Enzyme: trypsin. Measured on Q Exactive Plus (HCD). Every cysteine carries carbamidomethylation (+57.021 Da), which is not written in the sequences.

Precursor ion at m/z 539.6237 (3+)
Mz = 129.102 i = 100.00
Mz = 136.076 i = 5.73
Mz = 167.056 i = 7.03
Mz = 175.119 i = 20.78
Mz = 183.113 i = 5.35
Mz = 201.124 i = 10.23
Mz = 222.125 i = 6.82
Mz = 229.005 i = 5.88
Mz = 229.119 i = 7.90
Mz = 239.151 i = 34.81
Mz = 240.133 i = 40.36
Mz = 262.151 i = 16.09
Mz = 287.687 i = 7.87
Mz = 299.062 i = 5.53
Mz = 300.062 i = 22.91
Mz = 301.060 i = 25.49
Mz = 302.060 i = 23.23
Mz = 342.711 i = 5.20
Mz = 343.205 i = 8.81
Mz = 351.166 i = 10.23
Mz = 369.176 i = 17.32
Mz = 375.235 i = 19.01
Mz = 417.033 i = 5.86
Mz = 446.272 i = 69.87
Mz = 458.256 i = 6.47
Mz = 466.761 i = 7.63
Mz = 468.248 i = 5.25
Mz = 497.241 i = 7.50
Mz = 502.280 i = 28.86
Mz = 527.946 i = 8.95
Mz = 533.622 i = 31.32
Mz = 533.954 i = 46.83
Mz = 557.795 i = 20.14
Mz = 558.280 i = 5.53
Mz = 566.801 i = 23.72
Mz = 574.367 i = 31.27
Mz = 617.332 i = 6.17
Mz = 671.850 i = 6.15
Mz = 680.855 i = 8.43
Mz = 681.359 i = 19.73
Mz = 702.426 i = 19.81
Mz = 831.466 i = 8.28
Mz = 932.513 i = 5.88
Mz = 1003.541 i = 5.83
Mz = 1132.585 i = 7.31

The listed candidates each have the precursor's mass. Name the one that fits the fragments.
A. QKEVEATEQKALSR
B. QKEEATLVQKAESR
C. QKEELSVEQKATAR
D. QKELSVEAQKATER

Answer: A

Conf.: 99%
Fragment assignments: {"175.119": "y1", "183.113": "internal LS-18", "201.124": "internal LS", "229.119": "internal EV", "239.151": "b2-18", "240.133": "b2-17", "262.151": "y2", "287.687": "y5(2+)", "342.711": "y6-18(2+)", "343.205": "y6-17(2+)", "369.176": "b3-17", "375.235": "y3", "446.272": "y4", "466.761": "y8(2+)", "468.248": "b4-17", "502.280": "y9(2+)", "533.622": "precursor-18(3+)", "533.954": "precursor-17(3+)", "557.795": "y10-18(2+)", "566.801": "y10(2+)", "574.367": "y5", "671.850": "y12-18(2+)", "680.855": "y12(2+)", "702.426": "y6", "831.466": "y7", "932.513": "y8", "1132.585": "y10"}